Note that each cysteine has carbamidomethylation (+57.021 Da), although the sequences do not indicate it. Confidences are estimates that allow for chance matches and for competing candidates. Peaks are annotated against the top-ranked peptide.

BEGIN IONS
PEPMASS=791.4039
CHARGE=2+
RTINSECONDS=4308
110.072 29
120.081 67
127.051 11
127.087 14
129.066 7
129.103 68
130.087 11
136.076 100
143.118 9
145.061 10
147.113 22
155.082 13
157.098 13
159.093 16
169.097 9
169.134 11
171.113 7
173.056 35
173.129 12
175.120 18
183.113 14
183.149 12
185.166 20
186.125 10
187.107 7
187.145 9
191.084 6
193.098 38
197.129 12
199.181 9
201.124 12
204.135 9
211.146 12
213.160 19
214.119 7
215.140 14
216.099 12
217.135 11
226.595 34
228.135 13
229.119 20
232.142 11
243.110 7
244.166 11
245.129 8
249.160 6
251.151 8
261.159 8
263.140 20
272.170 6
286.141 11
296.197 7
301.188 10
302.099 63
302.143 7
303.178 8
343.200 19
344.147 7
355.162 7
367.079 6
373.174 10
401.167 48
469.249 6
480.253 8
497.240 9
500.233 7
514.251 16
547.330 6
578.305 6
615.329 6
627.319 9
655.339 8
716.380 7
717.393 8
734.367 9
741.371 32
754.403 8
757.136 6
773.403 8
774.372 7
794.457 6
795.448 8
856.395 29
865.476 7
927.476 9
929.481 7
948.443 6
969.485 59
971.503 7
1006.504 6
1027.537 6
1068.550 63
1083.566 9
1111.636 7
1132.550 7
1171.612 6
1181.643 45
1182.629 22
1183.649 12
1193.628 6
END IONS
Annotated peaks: 175.120 (y1 +R); 232.142 (y2 +G); 480.253 (y4 +FT); 627.319 (y5 +F); 741.371 (y6 +N); 856.395 (y7 +D); 969.485 (y8 +I); 1068.550 (y9 +V); 1181.643 (y10 +I); 173.056 (b2 +GD); 302.099 (b3 +E); 401.167 (b4 +V); 514.251 (b5 +I); 145.061 (a2); 373.174 (a4); 344.147 (internal DEV); 120.081 (Imm-F)
Match: GDEVIVIDNFFTGR
Probability correct: 99%
Chemical formula: C71H108N18O23; Matched intensity: 34%; Bonds covered: 11 of 13; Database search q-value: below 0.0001

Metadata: Taxon: Arabidopsis thaliana. Thylakoid proteins reduced (TCEP), alkylated (iodoacetamide), trypsin in-solution digest, C18 desalting; nano-LC (Ultimate 3000, PepMap C18) on Orbitrap Exploris 240 with a long acetonitrile gradient; 15N metabolic labelling for turnover. The sample: strain: Col-0; genotype: wild type; treatment: 15N metabolic labelling. Digestion was done with trypsin. The instrument was Orbitrap Exploris 240, and the fragmentation method was HCD.